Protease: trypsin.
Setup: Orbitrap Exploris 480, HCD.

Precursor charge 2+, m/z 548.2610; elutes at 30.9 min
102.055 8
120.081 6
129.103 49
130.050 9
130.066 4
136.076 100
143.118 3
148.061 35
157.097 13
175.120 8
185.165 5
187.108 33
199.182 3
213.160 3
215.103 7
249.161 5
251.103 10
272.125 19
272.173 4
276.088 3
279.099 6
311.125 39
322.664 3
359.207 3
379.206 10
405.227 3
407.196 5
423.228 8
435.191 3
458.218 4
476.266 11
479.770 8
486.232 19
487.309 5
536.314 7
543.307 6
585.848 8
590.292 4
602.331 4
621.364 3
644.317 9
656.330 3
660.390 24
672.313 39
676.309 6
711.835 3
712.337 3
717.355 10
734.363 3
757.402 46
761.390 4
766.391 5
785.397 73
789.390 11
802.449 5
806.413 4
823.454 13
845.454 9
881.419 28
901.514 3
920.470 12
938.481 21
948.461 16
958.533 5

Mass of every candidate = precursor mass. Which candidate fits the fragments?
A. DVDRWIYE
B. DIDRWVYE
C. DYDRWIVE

Option A. Matching b and y ions: 9 for A, 4 for B and 3 for C.

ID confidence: 0.99
Fragment matches:
102.055 imm E
130.050 y1-H2O
136.076 imm Y
148.061 y1
187.108 a2
215.103 b2
311.125 y2
458.218 internal DRW
486.232 b4
644.317 a5
672.313 b5
757.402 a6
766.391 y5
785.397 b6
881.419 y6
920.470 a7
948.461 b7
Probable second peptide in the scan: RPDGSYIKFDENAAVIIKDDKSPR, charge 5, m/z 547.69; its peaks: y1 175.120, y2 272.173, y3 359.207, y5 602.331, b6 676.309, y6 717.355, b7 789.390, y7 845.454, y8 958.533